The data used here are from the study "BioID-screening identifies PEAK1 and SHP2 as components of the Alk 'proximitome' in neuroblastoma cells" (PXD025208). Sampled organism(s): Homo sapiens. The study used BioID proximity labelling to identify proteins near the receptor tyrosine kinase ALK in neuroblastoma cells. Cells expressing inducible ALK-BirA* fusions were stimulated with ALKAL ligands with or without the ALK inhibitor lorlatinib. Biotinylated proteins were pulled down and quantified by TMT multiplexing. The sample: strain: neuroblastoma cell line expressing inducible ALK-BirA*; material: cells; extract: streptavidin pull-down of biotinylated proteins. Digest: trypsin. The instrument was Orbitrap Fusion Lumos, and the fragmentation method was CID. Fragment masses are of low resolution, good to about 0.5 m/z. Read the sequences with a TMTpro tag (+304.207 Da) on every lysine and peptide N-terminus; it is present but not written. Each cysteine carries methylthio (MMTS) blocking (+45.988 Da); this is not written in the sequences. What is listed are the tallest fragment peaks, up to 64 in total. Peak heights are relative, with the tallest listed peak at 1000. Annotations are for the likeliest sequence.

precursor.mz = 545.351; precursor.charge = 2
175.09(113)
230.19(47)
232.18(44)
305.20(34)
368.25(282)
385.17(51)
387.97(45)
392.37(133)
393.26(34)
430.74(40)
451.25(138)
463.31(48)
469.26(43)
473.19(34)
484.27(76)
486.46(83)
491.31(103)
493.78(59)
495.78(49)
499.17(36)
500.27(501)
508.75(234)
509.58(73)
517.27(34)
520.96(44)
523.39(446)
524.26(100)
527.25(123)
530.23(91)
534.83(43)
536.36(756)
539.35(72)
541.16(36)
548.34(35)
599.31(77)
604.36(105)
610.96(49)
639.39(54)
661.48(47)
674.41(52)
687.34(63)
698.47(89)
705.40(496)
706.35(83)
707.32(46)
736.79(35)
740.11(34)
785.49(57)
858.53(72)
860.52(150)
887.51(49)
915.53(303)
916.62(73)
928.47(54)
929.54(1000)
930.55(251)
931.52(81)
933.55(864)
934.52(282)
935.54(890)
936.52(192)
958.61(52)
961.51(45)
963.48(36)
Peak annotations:
| m/z | ion |
|---|---|
| 175.09 | y1 +R |
| 385.17 | y3 +PL |
| 486.46 | y4 +T |
| 599.31 | y5 +L |
| 698.47 | y6 +V |
| 392.37 | b1 +S |
| 491.31 | b2 +V |
| 604.36 | b3 +L |
| 705.40 | b4 +T |
| 915.53 | b6 +PL |
| 368.25 | y3-NH3 |
| 469.26 | y4-NH3 |
| 687.34 | b4-H2O |
| 463.31 | a2 |
| 536.36 | parent-H2O++ |
| 393.26 | b1 13C |
| 706.35 | b4 13C |
| 916.62 | b6 13C |
Top candidate: SVLTPLR, probability 0.95
Chemical formula: C43[13C]7H89N11[15N]2O13 | Calculated monoisotopic mass: 1088.6878 Da | Explained intensity: 30% | Protein match: Zinc finger CCCH domain-containing protein 11A (ZC3H11A, O75152) | Observed mass: 1088.687 Da | Order not fixed by the main ion series: P5-L6